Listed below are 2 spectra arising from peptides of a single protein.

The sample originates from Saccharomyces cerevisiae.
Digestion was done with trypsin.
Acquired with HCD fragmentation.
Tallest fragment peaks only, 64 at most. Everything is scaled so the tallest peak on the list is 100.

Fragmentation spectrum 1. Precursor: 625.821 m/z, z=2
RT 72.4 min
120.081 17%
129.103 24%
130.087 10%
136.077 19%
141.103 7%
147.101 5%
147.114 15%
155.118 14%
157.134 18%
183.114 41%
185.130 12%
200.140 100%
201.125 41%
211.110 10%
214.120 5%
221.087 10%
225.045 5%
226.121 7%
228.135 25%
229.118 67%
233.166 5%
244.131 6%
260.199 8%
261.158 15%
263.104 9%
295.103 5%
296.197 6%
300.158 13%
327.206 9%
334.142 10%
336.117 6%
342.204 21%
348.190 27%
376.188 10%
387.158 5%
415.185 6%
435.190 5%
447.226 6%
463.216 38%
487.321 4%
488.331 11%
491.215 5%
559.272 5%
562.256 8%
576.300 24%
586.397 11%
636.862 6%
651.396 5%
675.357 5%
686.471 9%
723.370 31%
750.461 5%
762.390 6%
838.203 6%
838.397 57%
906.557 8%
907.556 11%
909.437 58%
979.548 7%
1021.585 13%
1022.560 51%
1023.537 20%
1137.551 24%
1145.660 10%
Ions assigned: {"y1": 147.114, "y2": 261.158, "y3": 348.190, "y4": 463.216, "y5": 576.300, "y6": 723.370, "y7": 838.397, "y8": 909.437, "y10": 1137.551, "b2": 229.118, "b3": 342.204, "y1-H2O": 129.103, "y1-NH3": 130.087, "y2-NH3": 244.131, "y5-NH3": 559.272, "b2-H2O": 211.110, "a2": 201.125, "internal LA-CO": 157.134, "internal LA": 185.130, "internal DF": 263.104, "internal DLA": 300.158, "internal ADF": 334.142, "internal DFI": 376.188, "internal DLAD": 415.185, "internal LADF": 447.226, "internal DFID": 491.215, "immonium F": 120.081}
What it could be:
1. LDLADFIDSNK [99%]

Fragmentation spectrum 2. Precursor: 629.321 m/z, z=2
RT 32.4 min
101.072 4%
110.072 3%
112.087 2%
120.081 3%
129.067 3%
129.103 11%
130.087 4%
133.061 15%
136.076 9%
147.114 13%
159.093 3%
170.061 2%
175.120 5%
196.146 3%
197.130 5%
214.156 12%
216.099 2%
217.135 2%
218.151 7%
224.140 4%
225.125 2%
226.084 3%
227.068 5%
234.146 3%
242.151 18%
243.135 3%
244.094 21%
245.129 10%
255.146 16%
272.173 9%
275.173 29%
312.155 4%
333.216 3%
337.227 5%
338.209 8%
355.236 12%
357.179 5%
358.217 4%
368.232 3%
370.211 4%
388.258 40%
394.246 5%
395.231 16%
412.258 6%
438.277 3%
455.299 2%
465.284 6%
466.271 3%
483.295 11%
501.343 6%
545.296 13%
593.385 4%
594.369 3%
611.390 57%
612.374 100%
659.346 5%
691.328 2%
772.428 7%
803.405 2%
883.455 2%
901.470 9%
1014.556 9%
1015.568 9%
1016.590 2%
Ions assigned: {"y1": 147.114, "y2": 234.146, "y3": 333.216, "y5": 545.296, "y6": 659.346, "y7": 772.428, "y8": 901.470, "y9": 1014.556, "b2": 244.094, "b3": 357.179, "y1-H2O": 129.103, "y1-NH3": 130.087, "y8-H2O": 883.455, "b2-H2O": 226.084, "b2-NH3": 227.068, "a2": 216.099, "immonium Q": 101.072, "y9 M+1": 1015.568}
What it could be:
1. DQLELNPDVSK [99%]

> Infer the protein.
Ribosome assembly protein RSM22, mitochondrial (RSM22, P36056).

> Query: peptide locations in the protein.
LDLADFIDSNK (27-37), DQLELNPDVSK (76-86).

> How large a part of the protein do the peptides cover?
Covered residues: 22/628 (4%).